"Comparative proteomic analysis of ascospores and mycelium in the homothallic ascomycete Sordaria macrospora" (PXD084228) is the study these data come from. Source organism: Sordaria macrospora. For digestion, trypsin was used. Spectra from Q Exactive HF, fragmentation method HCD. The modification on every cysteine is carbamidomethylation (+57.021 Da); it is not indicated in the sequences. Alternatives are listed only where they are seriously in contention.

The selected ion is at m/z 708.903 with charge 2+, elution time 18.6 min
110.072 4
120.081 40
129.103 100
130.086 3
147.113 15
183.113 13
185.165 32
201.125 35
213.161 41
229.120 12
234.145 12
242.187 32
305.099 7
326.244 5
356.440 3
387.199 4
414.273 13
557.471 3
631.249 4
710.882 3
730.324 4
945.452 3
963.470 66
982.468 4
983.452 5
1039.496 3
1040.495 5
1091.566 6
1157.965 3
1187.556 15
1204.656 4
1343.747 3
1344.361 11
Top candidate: LVLKPSSTEEVSK - 90%
Chemical formula: C62H109N15O22 | Monoisotopic mass: 1415.7872 Da | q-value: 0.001 | Protein's organism: Sordaria macrospora | Residues whose order the peaks leave open: L1-V2, P5-V11
Fragment assignments:
ion	m/z
y1-H2O+	129.103
y9+	963.470
b2+	213.161
a2+	185.165
y1+	147.113
y2+	234.145
y10+	1091.566
b3+	326.244
y11+	1204.656
y9-H2O+	945.452
y1-NH3+	130.086